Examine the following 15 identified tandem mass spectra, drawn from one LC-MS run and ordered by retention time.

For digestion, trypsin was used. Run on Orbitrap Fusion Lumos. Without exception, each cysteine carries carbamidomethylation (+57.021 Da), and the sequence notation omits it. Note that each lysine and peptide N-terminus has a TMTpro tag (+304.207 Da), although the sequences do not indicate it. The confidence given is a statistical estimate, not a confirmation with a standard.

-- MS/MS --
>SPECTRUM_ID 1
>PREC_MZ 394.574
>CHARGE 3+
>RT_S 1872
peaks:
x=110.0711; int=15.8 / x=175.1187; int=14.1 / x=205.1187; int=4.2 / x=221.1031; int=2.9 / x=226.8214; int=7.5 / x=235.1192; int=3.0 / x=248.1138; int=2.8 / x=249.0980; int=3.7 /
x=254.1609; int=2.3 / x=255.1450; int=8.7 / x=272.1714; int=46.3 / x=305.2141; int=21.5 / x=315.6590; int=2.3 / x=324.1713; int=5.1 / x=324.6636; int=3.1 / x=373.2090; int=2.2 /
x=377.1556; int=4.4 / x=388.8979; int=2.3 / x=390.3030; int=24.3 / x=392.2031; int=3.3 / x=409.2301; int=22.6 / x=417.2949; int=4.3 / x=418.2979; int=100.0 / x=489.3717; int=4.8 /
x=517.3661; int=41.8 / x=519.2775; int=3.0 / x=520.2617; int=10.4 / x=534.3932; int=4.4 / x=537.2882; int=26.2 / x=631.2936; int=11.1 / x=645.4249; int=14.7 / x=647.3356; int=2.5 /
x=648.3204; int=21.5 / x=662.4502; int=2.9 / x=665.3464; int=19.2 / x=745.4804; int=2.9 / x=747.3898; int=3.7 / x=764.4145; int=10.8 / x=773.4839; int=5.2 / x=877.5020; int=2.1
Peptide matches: {"LVQQHPR": 0.99}
Molecular formula: C46[13C]7H89N15[15N]2O13; Monoisotopic mass: 1180.7001 Da; Bond coverage: 6 of 6; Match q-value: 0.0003
Assigned peaks:
mz,ion
175.1187,y1
272.1714,y2
409.2301,y3
205.1187,y3 2+
537.2882,y4
665.3464,y5
764.4145,y6
418.2979,b1
517.3661,b2
645.4249,b3
773.4839,b4
254.1609,y2-H2O
255.1450,y2-NH3
392.2031,y3-NH3
519.2775,y4-H2O
520.2617,y4-NH3
648.3204,y5-NH3
324.6636,y5-NH3 2+
747.3898,y6-NH3
390.3030,a1
489.3717,a2
388.8979,prec-NH3 3+
235.1192,int(HP)
110.0711,imm H
305.2141,intact tag

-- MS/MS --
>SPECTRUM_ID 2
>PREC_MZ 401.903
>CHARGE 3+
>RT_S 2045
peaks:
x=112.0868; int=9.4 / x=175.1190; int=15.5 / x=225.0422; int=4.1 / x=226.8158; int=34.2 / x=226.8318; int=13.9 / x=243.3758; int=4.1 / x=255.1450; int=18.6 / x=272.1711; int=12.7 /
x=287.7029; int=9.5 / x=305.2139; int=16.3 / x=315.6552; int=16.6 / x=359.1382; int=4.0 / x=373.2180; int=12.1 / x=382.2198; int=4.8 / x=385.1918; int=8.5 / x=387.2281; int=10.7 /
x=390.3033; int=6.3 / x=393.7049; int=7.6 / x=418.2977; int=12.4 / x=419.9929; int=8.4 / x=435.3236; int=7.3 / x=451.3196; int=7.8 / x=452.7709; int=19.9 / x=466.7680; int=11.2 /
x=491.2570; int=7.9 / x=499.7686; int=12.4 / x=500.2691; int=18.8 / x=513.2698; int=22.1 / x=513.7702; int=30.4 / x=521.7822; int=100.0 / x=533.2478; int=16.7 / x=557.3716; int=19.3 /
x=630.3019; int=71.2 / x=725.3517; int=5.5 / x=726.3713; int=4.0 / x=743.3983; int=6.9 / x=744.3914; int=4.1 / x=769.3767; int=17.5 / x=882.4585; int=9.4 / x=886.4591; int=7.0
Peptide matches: {"LRPCTPR": 0.99}
Molecular formula: C45[13C]7H91N15[15N]2O13S; Monoisotopic mass: 1202.6879 Da; Bond coverage: 6 of 6; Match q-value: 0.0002
Assigned peaks:
mz,ion
175.1190,y1
272.1711,y2
373.2180,y3
533.2478,y4
630.3019,y5
315.6552,y5 2+
393.7049,y6 2+
418.2977,b1
287.7029,b2 2+
466.7680,b5 2+
255.1450,y2-NH3
769.3767,y6-NH3
385.1918,y6-NH3 2+
557.3716,b2-NH3
390.3033,a1
359.1382,int(PCT)
112.0868,imm R-NH3
305.2139,intact tag

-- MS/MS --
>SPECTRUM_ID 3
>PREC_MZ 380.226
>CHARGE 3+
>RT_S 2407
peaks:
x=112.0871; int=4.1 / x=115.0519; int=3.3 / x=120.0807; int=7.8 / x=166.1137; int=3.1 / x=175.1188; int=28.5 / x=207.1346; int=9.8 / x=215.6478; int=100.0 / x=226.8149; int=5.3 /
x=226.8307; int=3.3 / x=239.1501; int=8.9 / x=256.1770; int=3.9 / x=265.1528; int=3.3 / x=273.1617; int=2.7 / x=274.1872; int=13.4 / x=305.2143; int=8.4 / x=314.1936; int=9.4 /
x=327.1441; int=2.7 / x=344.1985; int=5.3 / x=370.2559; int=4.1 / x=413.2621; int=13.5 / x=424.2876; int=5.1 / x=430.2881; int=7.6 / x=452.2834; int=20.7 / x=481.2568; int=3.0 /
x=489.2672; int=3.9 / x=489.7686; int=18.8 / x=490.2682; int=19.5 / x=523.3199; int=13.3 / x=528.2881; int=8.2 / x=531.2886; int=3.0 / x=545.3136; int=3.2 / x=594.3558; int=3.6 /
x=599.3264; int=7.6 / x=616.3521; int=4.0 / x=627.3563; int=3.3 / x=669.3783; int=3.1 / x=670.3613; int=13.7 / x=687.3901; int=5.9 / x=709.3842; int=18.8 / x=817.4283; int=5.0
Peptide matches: {"FAADVRR": 0.99}
Molecular formula: C44[13C]7H84N14[15N]2O13; Monoisotopic mass: 1137.6579 Da; Bond coverage: 6 of 6; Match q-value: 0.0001
Assigned peaks:
mz,ion
175.1188,y1
166.1137,y2 2+
430.2881,y3
215.6478,y3 2+
545.3136,y4
273.1617,y4 2+
616.3521,y5
687.3901,y6
344.1985,y6 2+
452.2834,b1
523.3199,b2
594.3558,b3
709.3842,b4
314.1936,y2-NH3
413.2621,y3-NH3
207.1346,y3-NH3 2+
528.2881,y4-NH3
599.3264,y5-NH3
669.3783,y6-H2O
670.3613,y6-NH3
424.2876,a1
256.1770,int(VR)
112.0871,imm R-NH3
120.0807,imm F
305.2143,intact tag

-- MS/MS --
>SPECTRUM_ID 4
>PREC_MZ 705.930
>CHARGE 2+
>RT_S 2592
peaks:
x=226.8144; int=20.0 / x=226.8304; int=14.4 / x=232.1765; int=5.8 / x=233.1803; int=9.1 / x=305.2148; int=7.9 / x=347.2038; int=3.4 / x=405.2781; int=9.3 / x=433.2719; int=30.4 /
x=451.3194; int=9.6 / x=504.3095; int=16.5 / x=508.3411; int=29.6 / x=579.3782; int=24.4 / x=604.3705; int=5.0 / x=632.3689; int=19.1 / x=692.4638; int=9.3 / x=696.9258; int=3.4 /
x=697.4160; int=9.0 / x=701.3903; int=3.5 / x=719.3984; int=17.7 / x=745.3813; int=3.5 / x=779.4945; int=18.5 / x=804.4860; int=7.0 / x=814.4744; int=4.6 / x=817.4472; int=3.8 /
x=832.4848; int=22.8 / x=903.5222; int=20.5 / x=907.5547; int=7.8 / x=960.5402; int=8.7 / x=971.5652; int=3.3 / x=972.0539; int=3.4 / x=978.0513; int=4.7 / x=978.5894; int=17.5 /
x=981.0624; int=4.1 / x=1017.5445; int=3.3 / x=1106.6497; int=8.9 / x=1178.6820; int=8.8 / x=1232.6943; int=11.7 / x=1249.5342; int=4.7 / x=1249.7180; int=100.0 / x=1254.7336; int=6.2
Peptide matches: {"QAQSLAGK": 0.99}
Molecular formula: C49[13C]14H109N13[15N]4O18; Monoisotopic mass: 1409.8488 Da; Bond coverage: 7 of 7; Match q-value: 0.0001
Assigned peaks:
mz,ion
451.3194,y1
508.3411,y2
579.3782,y3
692.4638,y4
779.4945,y5
907.5547,y6
978.5894,y7
433.2719,b1
504.3095,b2
632.3689,b3
719.3984,b4
832.4848,b5
903.5222,b6
960.5402,b7
701.3903,b4-H2O
814.4744,b5-H2O
405.2781,a1
604.3705,a3
804.4860,a5
696.9258,prec-H2O 2+
697.4160,prec-NH3 2+
305.2148,intact tag

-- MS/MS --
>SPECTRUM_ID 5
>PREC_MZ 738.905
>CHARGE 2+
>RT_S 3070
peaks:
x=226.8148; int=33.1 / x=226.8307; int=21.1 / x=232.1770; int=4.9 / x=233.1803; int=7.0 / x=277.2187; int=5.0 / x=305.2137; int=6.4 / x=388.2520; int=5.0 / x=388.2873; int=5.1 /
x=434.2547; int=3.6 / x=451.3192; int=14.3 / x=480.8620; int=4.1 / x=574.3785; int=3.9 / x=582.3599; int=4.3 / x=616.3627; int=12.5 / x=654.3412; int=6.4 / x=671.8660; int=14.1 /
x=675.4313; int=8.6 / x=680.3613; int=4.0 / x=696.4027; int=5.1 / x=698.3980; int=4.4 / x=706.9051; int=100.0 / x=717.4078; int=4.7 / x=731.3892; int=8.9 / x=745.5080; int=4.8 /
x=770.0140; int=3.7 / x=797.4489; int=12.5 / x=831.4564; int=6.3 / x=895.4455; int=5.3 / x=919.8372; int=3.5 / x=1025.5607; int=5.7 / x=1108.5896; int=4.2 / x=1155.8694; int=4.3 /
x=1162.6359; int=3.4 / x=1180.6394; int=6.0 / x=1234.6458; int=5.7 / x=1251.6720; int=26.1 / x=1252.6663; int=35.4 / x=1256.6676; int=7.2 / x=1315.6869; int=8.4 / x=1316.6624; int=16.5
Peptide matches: {"M[Oxidation]LDTNMK": 0.90}
Molecular formula: C50[13C]14H111N11[15N]4O19S2; Monoisotopic mass: 1475.7973 Da; Bond coverage: 5 of 6; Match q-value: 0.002
Assigned peaks:
mz,ion
451.3192,y1
582.3599,y2
696.4027,y3
797.4489,y4
1025.5607,y6
680.3613,b3
895.4455,b5
616.3627,b3-CH4SO
717.4078,b4-CH4SO
831.4564,b5-CH4SO
706.9051,prec-CH4SO 2+
305.2137,intact tag

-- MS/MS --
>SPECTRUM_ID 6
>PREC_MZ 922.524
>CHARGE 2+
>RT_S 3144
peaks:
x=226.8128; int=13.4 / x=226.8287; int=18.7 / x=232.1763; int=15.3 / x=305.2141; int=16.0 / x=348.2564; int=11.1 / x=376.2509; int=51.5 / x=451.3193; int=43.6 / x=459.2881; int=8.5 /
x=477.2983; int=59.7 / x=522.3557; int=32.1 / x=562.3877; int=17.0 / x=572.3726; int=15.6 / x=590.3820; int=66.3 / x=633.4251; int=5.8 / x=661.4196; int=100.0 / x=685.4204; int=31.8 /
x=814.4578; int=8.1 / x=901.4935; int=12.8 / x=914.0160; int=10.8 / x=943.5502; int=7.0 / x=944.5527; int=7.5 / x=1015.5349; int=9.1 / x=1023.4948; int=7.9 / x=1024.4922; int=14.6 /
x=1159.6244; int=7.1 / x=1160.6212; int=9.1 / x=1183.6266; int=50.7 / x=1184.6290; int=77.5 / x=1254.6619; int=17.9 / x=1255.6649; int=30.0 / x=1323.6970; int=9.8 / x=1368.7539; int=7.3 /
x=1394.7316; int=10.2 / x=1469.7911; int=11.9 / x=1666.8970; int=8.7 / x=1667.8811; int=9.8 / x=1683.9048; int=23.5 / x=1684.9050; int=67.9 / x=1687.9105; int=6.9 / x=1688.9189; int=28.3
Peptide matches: {"ATIAPANSEYAK": 0.99}
Molecular formula: C70[13C]14H136N16[15N]4O25; Monoisotopic mass: 1843.0337 Da; Bond coverage: 10 of 11; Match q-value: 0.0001
Assigned peaks:
mz,ion
451.3193,y1
522.3557,y2
685.4204,y3
814.4578,y4
901.4935,y5
1015.5349,y6
1183.6266,y8
1254.6619,y9
376.2509,b1
477.2983,b2
590.3820,b3
661.4196,b4
943.5502,b7
1159.6244,b9
459.2881,b2-H2O
572.3726,b3-H2O
348.2564,a1
562.3877,a3
633.4251,a4
914.0160,prec-NH3 2+
305.2141,intact tag
944.5527,b7 M+1
1160.6212,b9 M+1

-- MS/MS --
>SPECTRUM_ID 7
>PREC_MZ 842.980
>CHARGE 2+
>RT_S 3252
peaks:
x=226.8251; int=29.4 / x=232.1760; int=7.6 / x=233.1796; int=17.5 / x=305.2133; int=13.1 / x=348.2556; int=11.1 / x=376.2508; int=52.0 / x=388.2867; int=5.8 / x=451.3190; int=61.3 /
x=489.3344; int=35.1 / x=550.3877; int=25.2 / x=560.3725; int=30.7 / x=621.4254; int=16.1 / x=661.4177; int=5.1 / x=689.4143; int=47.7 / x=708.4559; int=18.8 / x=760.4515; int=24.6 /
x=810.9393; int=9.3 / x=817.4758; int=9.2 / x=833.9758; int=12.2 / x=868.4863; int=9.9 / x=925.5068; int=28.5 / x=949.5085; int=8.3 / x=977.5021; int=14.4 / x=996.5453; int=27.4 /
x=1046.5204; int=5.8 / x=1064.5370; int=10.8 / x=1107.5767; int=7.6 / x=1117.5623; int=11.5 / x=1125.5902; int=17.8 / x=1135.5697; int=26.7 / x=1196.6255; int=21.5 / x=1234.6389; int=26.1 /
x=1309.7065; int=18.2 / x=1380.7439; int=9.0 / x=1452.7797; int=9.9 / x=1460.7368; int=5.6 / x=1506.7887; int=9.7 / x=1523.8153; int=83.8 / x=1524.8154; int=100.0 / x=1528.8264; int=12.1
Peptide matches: {"ALAEAGCSAVK": 0.99}
Molecular formula: C60[13C]14H127N15[15N]4O22S; Monoisotopic mass: 1683.9475 Da; Bond coverage: 10 of 10; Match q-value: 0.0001
Assigned peaks:
mz,ion
451.3190,y1
550.3877,y2
621.4254,y3
708.4559,y4
868.4863,y5
925.5068,y6
996.5453,y7
1125.5902,y8
1196.6255,y9
1309.7065,y10
376.2508,b1
489.3344,b2
560.3725,b3
689.4143,b4
760.4515,b5
817.4758,b6
977.5021,b7
1064.5370,b8
1135.5697,b9
1234.6389,b10
1107.5767,y8-H2O
1046.5204,b8-H2O
1117.5623,b9-H2O
348.2556,a1
661.4177,a4
949.5085,a7
833.9758,prec-H2O 2+
305.2133,intact tag

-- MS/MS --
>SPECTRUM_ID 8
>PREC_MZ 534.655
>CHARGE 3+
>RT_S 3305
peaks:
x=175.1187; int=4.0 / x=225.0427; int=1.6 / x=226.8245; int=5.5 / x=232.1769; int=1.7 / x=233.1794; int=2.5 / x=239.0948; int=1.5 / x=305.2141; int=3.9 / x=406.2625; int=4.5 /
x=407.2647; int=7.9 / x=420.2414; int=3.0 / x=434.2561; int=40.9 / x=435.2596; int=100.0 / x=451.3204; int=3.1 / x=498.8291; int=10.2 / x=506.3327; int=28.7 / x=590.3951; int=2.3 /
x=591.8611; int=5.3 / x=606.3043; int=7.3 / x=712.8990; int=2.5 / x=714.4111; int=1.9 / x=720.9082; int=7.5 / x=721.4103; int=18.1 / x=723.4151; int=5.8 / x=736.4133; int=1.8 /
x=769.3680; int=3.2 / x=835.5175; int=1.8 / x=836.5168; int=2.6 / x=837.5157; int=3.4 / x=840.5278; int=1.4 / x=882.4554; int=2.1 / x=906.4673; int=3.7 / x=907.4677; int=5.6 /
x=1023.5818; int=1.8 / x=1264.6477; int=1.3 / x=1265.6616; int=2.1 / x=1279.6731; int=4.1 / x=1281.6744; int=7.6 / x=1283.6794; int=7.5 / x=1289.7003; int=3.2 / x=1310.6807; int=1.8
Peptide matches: {"DADYLIKR": 0.90}
Molecular formula: C60[13C]14H122N14[15N]4O20; Monoisotopic mass: 1600.9434 Da; Bond coverage: 5 of 7; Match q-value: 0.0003
Assigned peaks:
mz,ion
175.1187,y1
498.8291,y5 2+
591.8611,y7 2+
420.2414,b1
606.3043,b3
769.3680,b4
882.4554,b5
590.3951,y2-NH3
305.2141,intact tag

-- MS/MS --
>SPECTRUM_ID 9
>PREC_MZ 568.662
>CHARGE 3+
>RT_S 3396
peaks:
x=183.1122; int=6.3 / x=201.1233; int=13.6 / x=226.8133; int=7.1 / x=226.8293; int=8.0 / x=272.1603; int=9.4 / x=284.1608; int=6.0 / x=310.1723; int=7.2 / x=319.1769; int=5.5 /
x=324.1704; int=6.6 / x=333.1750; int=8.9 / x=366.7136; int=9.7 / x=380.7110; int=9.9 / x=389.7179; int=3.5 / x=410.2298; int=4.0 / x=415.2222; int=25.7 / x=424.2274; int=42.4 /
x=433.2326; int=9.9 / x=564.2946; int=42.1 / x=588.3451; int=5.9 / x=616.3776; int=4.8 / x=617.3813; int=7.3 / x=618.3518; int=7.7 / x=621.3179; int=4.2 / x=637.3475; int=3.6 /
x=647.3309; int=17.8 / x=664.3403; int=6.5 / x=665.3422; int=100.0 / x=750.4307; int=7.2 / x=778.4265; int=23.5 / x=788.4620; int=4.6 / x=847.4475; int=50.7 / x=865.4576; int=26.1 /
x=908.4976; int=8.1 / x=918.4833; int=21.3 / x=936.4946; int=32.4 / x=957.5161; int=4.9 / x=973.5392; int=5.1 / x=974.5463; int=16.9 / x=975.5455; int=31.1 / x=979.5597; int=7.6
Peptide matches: {"GQQLNASIIAQTR": 0.90}
Molecular formula: C66[13C]7H127N21[15N]2O23; Monoisotopic mass: 1702.9651 Da; Bond coverage: 4 of 12; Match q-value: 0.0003
Assigned peaks:
mz,ion
588.3451,y5
788.4620,y7
973.5392,y9
618.3518,b3

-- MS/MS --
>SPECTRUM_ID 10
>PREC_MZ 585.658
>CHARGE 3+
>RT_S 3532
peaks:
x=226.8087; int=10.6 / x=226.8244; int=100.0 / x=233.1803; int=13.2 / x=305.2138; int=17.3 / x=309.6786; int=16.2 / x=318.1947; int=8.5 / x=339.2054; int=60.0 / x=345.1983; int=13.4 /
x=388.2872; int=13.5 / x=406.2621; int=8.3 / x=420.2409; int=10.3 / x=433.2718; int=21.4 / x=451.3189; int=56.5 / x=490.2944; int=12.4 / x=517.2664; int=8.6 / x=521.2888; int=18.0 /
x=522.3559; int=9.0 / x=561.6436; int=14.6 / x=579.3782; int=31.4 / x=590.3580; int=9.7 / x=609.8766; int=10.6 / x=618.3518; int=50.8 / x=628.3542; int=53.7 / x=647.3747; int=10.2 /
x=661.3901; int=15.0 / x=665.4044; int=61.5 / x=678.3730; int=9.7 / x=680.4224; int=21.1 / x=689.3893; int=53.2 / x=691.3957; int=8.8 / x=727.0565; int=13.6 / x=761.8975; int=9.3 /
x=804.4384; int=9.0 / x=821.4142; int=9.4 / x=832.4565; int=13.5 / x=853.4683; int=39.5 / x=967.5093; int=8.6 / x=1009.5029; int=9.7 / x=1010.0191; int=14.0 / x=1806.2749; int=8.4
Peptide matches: {"QGQAVNPQPWLGR": 0.99}
Molecular formula: C72[13C]7H124N22[15N]2O21; Monoisotopic mass: 1753.9548 Da; Bond coverage: 7 of 12; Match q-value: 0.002
Assigned peaks:
mz,ion
628.3542,y5
853.4683,y7
967.5093,y8
433.2718,b1
490.2944,b2
618.3518,b3
689.3893,b4
590.3580,a3
661.3901,a4
305.2138,intact tag

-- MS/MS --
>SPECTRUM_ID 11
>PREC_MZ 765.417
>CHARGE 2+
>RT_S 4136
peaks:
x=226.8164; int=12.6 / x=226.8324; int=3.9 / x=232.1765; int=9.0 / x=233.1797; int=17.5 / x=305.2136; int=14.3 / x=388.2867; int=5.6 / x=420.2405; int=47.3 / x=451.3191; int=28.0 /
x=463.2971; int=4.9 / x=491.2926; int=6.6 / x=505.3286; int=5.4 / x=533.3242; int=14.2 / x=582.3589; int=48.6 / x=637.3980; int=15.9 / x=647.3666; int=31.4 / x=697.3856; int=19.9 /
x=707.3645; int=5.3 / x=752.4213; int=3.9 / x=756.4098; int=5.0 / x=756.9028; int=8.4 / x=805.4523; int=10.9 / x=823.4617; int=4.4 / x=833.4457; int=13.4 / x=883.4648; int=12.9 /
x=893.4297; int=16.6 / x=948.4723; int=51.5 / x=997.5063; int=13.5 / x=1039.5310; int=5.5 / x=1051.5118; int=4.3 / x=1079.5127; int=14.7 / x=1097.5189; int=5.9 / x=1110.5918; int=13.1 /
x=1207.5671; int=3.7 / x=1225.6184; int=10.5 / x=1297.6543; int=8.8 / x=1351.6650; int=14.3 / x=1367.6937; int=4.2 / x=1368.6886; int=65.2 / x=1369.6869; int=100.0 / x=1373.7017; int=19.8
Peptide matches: {"DINWDMK": 0.99}
Molecular formula: C56[13C]14H110N12[15N]4O19S; Monoisotopic mass: 1528.8205 Da; Bond coverage: 6 of 6; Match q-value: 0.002
Assigned peaks:
mz,ion
451.3191,y1
582.3589,y2
697.3856,y3
883.4648,y4
997.5063,y5
1110.5918,y6
420.2405,b1
533.3242,b2
647.3666,b3
833.4457,b4
948.4723,b5
1079.5127,b6
505.3286,a2
805.4523,a4
1051.5118,a6
756.4098,prec-H2O 2+
756.9028,prec-NH3 2+
305.2136,intact tag

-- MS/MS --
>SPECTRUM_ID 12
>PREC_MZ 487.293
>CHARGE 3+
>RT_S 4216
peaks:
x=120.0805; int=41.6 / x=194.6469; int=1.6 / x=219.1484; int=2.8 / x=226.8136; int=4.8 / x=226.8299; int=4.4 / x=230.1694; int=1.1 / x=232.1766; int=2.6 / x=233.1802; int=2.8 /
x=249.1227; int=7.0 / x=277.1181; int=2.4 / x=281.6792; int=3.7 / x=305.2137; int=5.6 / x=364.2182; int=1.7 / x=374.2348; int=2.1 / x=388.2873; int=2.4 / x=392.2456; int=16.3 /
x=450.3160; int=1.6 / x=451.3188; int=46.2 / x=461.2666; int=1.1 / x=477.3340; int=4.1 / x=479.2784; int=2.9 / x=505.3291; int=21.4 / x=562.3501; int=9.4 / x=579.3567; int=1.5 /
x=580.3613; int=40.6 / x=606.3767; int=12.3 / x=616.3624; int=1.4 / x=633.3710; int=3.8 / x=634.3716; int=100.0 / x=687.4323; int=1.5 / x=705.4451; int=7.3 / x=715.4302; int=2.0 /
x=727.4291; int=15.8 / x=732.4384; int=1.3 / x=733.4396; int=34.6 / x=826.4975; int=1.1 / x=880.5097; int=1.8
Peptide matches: {"SLEVFEK": 0.99}
Molecular formula: C55[13C]14H112N10[15N]4O19; Monoisotopic mass: 1458.8579 Da; Bond coverage: 6 of 6; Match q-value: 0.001
Assigned peaks:
mz,ion
451.3188,y1
580.3613,y2
727.4291,y3
364.2182,y3 2+
826.4975,y4
392.2456,b1
505.3291,b2
634.3716,b3
733.4396,b4
880.5097,b5
562.3501,y2-H2O
281.6792,y2-H2O 2+
616.3624,b3-H2O
715.4302,b4-H2O
477.3340,a2
606.3767,a3
705.4451,a4
249.1227,int(FE-CO)
277.1181,int(FE)
120.0805,imm F
305.2137,intact tag

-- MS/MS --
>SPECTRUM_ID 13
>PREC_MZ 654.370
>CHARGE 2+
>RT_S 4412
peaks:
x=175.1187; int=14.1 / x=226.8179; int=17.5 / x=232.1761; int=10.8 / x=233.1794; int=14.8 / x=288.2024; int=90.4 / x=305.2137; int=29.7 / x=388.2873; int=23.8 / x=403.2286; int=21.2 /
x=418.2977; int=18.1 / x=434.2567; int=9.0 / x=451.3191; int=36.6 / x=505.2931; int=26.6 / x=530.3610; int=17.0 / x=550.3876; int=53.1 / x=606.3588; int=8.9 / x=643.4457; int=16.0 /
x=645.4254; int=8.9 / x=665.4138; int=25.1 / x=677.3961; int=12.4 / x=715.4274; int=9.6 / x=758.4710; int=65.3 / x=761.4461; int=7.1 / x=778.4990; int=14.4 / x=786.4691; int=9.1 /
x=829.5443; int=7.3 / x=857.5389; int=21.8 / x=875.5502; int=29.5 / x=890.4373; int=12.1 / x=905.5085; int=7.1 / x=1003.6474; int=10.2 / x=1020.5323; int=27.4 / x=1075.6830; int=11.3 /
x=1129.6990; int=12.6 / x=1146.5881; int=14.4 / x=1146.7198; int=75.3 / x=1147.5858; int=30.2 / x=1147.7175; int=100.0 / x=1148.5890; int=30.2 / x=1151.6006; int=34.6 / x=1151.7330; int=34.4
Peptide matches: {"IGMAIDDLR": 0.99}
Molecular formula: C50[13C]7H99N13[15N]2O17S; Monoisotopic mass: 1306.7240 Da; Bond coverage: 6 of 8; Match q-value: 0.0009
Assigned peaks:
mz,ion
175.1187,y1
288.2024,y2
403.2286,y3
890.4373,y8
418.2977,b1
606.3588,b3
677.3961,b4
905.5085,b6
1020.5323,b7
305.2137,intact tag

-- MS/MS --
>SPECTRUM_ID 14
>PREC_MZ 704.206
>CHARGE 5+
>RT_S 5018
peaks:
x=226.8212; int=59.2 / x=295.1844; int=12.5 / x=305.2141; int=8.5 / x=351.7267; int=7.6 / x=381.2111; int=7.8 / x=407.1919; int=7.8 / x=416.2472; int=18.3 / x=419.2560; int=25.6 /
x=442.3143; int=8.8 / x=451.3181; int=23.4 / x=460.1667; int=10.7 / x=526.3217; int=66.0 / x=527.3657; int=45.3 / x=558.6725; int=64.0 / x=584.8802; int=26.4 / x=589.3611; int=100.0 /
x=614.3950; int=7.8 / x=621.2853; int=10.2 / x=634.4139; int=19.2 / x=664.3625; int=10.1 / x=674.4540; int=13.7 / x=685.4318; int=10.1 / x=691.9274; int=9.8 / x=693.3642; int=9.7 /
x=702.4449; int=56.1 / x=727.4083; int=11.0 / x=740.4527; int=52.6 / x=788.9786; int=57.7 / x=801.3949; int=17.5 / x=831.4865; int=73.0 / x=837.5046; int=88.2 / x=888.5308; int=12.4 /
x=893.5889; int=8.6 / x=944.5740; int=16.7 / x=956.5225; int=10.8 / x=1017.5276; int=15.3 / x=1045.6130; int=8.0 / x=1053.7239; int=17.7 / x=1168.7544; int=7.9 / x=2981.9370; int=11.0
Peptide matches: {"NLGIELTDDQLNITPPPDVNGLKK": 0.90}
Molecular formula: C138[13C]21H265N33[15N]6O48; Monoisotopic mass: 3516.0021 Da; Bond coverage: 9 of 23; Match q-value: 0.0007
Assigned peaks:
mz,ion
451.3181,y1
442.3143,y2 2+
1053.7239,y4
527.3657,y4 2+
419.2560,b1
589.3611,b3
702.4449,b4
831.4865,b5
944.5740,b6
1045.6130,b7
674.4540,a4
407.1919,int(PPPD)
460.1667,int(TDDQ)
305.2141,intact tag

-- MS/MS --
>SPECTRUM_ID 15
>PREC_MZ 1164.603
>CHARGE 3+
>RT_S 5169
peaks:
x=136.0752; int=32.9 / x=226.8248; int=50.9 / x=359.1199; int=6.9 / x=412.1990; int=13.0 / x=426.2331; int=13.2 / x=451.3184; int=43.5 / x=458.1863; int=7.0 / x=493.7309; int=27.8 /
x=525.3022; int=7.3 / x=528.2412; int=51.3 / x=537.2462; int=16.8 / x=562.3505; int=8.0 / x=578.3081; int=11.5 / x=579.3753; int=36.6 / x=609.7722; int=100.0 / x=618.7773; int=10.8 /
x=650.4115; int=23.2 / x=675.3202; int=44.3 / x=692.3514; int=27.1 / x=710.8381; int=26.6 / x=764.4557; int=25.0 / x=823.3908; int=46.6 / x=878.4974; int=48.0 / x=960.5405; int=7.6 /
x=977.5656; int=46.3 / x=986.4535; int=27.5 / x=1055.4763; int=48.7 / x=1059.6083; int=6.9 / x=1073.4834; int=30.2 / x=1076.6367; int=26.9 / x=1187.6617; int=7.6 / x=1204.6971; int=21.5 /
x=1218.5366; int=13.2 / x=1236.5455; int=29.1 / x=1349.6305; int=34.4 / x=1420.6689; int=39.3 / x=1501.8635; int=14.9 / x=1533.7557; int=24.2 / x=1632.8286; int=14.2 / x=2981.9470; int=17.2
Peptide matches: {"SADNMYSYLALVQDDPTVQVVNNAQK": 0.99}
Molecular formula: C140[13C]14H245N35[15N]4O50S; Monoisotopic mass: 3490.7899 Da; Bond coverage: 19 of 25; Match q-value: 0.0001
Assigned peaks:
mz,ion
451.3184,y1
579.3753,y2
650.4115,y3
764.4557,y4
878.4974,y5
977.5656,y6
1076.6367,y7
1204.6971,y8
1501.8635,y11
578.3081,b3
692.3514,b4
823.3908,b5
986.4535,b6
1073.4834,b7
1236.5455,b8
1349.6305,b9
1420.6689,b10
1533.7557,b11
1632.8286,b12
562.3505,y2-NH3
960.5405,y6-NH3
1059.6083,y7-NH3
1187.6617,y8-NH3
675.3202,b4-NH3
1055.4763,b7-H2O
1218.5366,b8-H2O
359.1199,int(QDD)
426.2331,int(PTVQ)
458.1863,int(VQDD)
525.3022,int(PTVQV)
136.0752,imm Y